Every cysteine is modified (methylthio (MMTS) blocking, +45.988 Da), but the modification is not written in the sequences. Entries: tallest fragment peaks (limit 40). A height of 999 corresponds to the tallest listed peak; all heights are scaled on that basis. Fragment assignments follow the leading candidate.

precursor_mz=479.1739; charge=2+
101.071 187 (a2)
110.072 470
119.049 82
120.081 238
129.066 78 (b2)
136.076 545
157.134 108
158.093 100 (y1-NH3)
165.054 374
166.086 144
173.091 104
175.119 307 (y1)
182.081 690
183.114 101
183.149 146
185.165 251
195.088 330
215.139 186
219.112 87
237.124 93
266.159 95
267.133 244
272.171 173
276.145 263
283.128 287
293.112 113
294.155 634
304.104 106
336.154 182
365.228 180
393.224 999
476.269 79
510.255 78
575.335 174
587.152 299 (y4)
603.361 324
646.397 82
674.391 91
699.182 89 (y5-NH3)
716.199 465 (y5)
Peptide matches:
1. GAIENCCR 0.98
Modified residues: only the fixed ones; Calculated mass: 956.3336 Da; Precursor error: -0.4 ppm; Matched intensity: 16%; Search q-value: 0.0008; Measured neutral mass: 956.333 Da

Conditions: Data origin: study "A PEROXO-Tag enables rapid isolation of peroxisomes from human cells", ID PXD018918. This sample is of Homo sapiens origin. Conditions of this sample: strain: HEK293T; material: whole-cell lysate; extract: none (whole-cell digest); pool: Control-PEROXO and HA-PEROXO cells combined, high pH fractionated. Enzyme used for proteolysis: trypsin. Tandem mass spectra were obtained on Q Exactive HF-X.